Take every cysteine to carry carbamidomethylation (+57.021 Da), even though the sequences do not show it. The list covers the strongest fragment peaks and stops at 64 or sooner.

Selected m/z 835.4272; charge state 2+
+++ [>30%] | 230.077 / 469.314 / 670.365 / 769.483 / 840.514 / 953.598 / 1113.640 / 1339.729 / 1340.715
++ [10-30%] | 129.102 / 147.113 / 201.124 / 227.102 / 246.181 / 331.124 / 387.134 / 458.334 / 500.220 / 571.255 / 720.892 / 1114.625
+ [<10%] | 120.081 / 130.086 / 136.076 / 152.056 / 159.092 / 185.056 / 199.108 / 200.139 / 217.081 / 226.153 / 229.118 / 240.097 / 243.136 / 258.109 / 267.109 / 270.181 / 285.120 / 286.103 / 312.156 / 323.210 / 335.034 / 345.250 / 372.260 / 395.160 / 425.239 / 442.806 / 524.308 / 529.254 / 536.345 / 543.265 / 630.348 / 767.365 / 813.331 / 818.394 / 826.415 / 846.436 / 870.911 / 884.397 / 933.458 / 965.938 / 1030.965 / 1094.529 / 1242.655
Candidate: NN[+0.9840]TPECLAPVDLVVK [toss-up]; N[+0.9840]NTPECLAPVDLVVK [toss-up]
The fragments leave the site open.
Source protein: Abasic site processing protein HMCES (HMCES, Q96FZ2); Residues: 261-275; Measured neutral mass: 1668.840 Da
Peak labels under the best match:
y(1)-H2O 129.102
y(1)-NH3 130.086
y(1) 147.113
int TP 199.108
int DL-CO 201.124
int N[+0.9840]T 217.081
int PE 227.102
int DL 229.118
b(2) 230.077
y(2) 246.181
int PVD 312.156
b(3) 331.124
y(3) 345.250
int PEC 387.134
int PVDL 425.239
y(4) 458.334
int PECL 500.220
int PVDLV 524.308
int PECLA 571.255
y(12)^2 670.365
y(13)^2 720.892
y(7) 769.483
precursor-H2O^2 826.415
y(8) 840.514
y(9) 953.598
y(10) 1113.640
y(12) 1339.729

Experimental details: Species: Homo sapiens. Experimental condition: run type: fraction series; strain: MHCC97H; material: cells; health: hepatocellular carcinoma; method: Q Exactive, data-dependent LC-MS/MS; fraction: fraction 2. The spectra were recorded with HCD fragmentation.